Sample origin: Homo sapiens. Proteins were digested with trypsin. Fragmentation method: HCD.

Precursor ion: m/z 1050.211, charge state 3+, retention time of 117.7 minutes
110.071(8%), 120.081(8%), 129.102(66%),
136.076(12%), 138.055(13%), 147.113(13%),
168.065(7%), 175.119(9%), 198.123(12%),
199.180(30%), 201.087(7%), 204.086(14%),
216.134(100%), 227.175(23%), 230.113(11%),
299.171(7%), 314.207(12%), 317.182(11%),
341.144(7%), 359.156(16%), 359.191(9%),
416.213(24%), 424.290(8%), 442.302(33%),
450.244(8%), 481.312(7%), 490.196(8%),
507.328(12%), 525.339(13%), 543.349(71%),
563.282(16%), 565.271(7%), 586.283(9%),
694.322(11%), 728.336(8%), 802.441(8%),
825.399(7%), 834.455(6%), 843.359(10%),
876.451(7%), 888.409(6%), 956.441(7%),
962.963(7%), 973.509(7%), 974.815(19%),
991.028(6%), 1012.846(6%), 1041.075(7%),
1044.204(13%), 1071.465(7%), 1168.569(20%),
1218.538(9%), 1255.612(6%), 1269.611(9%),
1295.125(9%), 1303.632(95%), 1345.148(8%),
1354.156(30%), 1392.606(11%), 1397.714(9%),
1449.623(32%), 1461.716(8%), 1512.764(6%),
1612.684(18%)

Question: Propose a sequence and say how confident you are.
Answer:
1. LLSKTPELNLDQFHDKTPYTIMFGPDK: high

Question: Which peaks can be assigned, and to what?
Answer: 110.07 -> imm H | 120.08 -> imm F | 129.10 -> y1-H2O | 136.08 -> imm Y | 147.11 -> y1 | 198.12 -> int SK-H2O | 199.18 -> a2 | 216.13 -> int SK | 227.18 -> b2 | 299.17 -> int SKT-H2O | 314.21 -> b3 | 317.18 -> int SKT | 359.19 -> y3 | 416.21 -> y4 | 424.29 -> b4-H2O | 442.30 -> b4 | 525.34 -> b5-H2O | 543.35 -> b5 | 563.28 -> y5 | 694.32 -> y6 | 825.40 -> y14²⁺ | 876.45 -> b15²⁺ | 962.96 -> y16²⁺ | 974.82 -> y25³⁺ | 991.03 -> b17²⁺ | 1044.20 -> precursor-H2O³⁺ | 1168.57 -> y10 | 1269.61 -> y11 | 1295.13 -> y22-NH3²⁺ | 1303.63 -> y22²⁺ | 1345.15 -> y23-H2O²⁺ | 1354.16 -> y23²⁺ | 1397.71 -> y12 | 1461.72 -> y25²⁺